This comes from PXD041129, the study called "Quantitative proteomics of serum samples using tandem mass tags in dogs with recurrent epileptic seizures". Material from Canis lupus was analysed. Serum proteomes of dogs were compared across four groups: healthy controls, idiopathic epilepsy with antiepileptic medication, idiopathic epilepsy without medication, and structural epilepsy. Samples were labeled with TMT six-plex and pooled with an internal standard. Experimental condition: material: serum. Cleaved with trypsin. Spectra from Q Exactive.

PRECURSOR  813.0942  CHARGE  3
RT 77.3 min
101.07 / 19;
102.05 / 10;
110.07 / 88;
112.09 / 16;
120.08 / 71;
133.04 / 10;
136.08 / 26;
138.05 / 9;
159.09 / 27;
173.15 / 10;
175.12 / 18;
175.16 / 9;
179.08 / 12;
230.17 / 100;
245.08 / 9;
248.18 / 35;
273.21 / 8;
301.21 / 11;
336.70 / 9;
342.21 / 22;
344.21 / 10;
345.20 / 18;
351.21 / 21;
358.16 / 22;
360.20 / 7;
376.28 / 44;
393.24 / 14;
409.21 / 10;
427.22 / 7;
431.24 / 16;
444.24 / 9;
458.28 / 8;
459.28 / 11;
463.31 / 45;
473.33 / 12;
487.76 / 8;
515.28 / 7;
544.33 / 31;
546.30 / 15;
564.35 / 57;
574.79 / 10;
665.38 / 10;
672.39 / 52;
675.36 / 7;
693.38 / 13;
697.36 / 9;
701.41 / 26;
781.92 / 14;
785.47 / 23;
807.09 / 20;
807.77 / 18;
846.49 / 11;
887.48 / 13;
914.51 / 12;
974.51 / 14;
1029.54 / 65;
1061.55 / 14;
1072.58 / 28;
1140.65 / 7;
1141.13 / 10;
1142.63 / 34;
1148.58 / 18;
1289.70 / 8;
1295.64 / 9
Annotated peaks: 101.07 -> immonium Q; 102.05 -> immonium E; 110.07 -> immonium H; 120.08 -> immonium F; 230.17 -> intact tag; 245.08 -> int. ED; 342.21 -> y4-H2O 2+; 344.21 -> b1; 351.21 -> y4 2+; 358.16 -> int. LED; 376.28 -> y1; 431.24 -> b2; 444.24 -> y6 2+; 463.31 -> y2; 487.76 -> y7 2+; 544.33 -> b3; 564.35 -> y3; 574.79 -> y9 2+; 672.39 -> b4; 701.41 -> y4; 785.47 -> b5; 807.09 -> prec-H2O 3+; 887.48 -> y6; 914.51 -> b6; 974.51 -> y7; 1029.54 -> b7; 1061.55 -> y8; 1142.63 -> b8; 1148.58 -> y9; 1289.70 -> b9; 1295.64 -> y10
Sequence: (tmt)-NSLQLEDLFSSSGEHTSK(tmt), confident
Molecular formula: C99[13C]8H171N25[15N]2O37; Intensity explained: 67%; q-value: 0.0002; Protein's organism: Canis lupus; Measured neutral mass: 2436.261 Da